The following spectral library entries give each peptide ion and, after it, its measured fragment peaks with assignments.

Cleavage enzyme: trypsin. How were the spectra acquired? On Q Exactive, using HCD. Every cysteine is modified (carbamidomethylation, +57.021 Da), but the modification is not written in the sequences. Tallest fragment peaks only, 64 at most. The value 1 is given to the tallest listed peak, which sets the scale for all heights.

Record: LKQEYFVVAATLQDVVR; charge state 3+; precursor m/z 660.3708
136.0758	0.69 imm(Y),
143.1180	0.45 int. VA-CO,
147.1129	0.16,
153.1024	0.29,
156.0768	0.18,
158.0925	0.12 y1-NH3,
159.0916	0.27,
169.1337	0.14,
171.0765	0.32,
171.1129	0.34 int. VA,
171.1492	0.12 int. VV-CO,
175.1190	1.00 y1,
183.1494	0.17,
187.1442	0.35 int. TL-CO,
197.1285	0.15 int. TL-H2O,
199.1441	0.10 int. VV,
201.1057	0.19,
211.1445	0.11,
215.1391	0.18 int. TL,
219.0798	0.34,
219.1492	0.19 int. FV-CO,
226.1185	0.25 int. AAT-H2O,
233.1497	0.11,
235.1079	0.34,
237.1346	0.22,
242.1499	0.19 int. LQ,
242.1863	0.16 b2,
244.0928	0.13 int. QD,
244.1291	0.11 int. AAT,
247.0748	0.14,
247.1441	0.16 int. FV,
257.1606	0.14 y2-NH3,
258.1087	0.20 int. QE,
263.1027	0.17,
274.1873	0.23 y2,
283.1443	0.12 int. YF-CO,
311.1391	0.13 int. YF,
343.1618	0.11 int. QDV,
373.2560	0.53 y3,
377.1456	0.13,
391.2161	0.10,
393.2238	0.11,
421.1714	0.15 int. QEY,
488.2833	0.49 y4,
536.2825	0.19,
556.2879	0.35,
599.3148	0.14 y5-NH3,
616.3417	0.96 y5,
638.3071	0.11,
649.3663	0.15,
700.3989	0.41,
729.4255	0.50 y6,
798.3619	0.15,
809.4196	0.23 b6,
830.4730	0.65 y7,
840.4376	0.15,
883.5014	0.13 y8-H2O,
901.5103	0.47 y8,
908.4886	0.36 b7,
945.4297	0.13,
954.5355	0.16 y9-H2O,
972.5483	0.44 y9,
1007.5563	0.13 b8,
1071.6151	0.12 y10
P(correct): 0.99